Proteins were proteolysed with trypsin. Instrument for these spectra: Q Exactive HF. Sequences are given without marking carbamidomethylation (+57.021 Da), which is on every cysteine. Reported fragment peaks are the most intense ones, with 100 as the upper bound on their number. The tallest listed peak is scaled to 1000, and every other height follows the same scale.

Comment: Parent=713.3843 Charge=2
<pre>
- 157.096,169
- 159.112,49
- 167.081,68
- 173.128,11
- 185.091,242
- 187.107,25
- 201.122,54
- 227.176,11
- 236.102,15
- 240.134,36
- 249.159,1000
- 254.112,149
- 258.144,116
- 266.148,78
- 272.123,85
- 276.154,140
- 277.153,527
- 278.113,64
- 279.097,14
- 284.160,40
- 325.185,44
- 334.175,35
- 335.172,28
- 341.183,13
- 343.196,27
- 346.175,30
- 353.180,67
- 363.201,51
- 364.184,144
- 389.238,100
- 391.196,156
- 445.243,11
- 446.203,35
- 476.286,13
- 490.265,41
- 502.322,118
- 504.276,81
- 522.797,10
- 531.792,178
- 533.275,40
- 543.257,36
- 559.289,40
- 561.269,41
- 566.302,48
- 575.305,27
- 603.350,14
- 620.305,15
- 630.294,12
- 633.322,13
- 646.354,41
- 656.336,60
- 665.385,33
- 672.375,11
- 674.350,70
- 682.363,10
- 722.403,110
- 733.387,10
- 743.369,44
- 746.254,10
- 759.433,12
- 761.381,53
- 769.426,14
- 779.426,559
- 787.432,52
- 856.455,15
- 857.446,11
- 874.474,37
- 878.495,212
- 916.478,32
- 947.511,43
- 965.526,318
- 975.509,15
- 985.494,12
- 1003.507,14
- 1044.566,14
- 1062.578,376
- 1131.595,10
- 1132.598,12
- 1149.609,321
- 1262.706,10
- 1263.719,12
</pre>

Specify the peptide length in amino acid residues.
Peptide length = 13 residues.

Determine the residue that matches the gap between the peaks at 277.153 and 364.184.
The distance between the peaks is 87.031, which fits the residue mass of serine (S), 87.032.

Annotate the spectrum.
- y2, 276.154
- y3, 389.238
- y4, 502.322
- y5, 665.385
- y6, 722.403
- y7, 779.426
- y8, 878.495
- y9, 965.526
- y10, 1062.578
- y10++, 531.792
- y11, 1149.609
- y11++, 575.305
- b2, 277.153
- b3, 364.184
- b8, 761.381
- y2-H2O, 258.144
- y9-H2O, 947.511
- y10-H2O, 1044.566
- y11-H2O, 1131.595
- y11-H2O++, 566.302
- b3-H2O, 346.175
- b8-H2O, 743.369
- b11-H2O, 1132.598
- a2, 249.159
- a8, 733.387
- int VG, 157.096
- int SV-CO, 159.112
- int SP-H2O, 167.081
- int LS-CO, 173.128
- int SP, 185.091
- int SV, 187.107
- int LS, 201.122
- int LI, 227.176
- int SPS-H2O, 254.112
- int PSV-H2O, 266.148
- int SPS, 272.123
- int GGY, 278.113
- int PSV, 284.160
- int GYL, 334.175
- int GGYL, 391.196

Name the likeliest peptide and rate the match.
  YLSPSVGGYLIEK - near certain, 99%

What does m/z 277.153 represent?
m/z 277.153 is labelled b2, which refers to the first 2 residues (YL), charge 1+.

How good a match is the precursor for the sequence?
Taking 713.3848 as the calculated m/z, the error equals -0.8 ppm.

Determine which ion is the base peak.
The m/z 249.159 peak is a2, meaning the first 2 residues (YL), charge 1+, minus CO.